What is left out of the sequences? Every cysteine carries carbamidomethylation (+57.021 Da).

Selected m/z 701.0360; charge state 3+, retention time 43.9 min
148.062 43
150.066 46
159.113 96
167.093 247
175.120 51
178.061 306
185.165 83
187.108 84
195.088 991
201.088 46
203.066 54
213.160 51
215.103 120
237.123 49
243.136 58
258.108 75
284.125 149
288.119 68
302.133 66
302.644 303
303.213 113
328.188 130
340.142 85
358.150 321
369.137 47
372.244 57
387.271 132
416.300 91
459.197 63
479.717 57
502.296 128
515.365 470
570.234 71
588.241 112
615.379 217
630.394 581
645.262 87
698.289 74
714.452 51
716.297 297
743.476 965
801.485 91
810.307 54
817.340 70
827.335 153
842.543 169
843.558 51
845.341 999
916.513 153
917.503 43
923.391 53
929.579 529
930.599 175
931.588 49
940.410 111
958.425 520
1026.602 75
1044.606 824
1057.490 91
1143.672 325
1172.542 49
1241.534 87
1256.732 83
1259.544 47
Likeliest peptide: GHYTEGAELVDSVLDVIRK (more likely than not); alternatively GHYTEGAELVDSVLDIVRK (less likely)
More than one peptide fits the precursor and some of the fragments.
Precursor neutral mass: 2100.086 Da
Peak annotations (top candidate):
845.34	b8
195.09	b2
743.48	y6
1044.61	y9
630.39	y5
929.58	y8
958.43	b9
515.37	y4
1143.67	y10
358.15	b3
716.30	b7
167.09	a2
842.54	y7
827.34	b8-H2O
284.13	int(VDS-H2O)
328.19	int(LVD)
215.10	int(VD)
303.21	y2
588.24	b5
940.41	b9-H2O
159.11	int(SV-CO)
1057.49	b10
416.30	y3
645.26	b6
1241.53	b12-H2O
340.14	b3-H2O
187.11	int(SV)
185.17	int(LV-CO)
258.11	int(EGA)
1026.60	y9-H2O
698.29	b7-H2O
570.23	b5-H2O
288.12	int(TEG)
302.13	int(VDS)
459.20	b4
243.14	int(EL)
372.24	y6^2
479.72	b9^2
203.07	int(DS)
213.16	int(LV)
1259.54	b12
201.09	int(AE)

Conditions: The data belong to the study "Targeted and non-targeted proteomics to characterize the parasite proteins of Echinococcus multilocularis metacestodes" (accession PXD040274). Source organism: Echinococcus multilocularis. Experimental condition: material: metacestode vesicle tissue; method: nanoLC C18, Q Exactive, data-dependent label-free. Digestion protease: trypsin. The peptide ions were fragmented by HCD.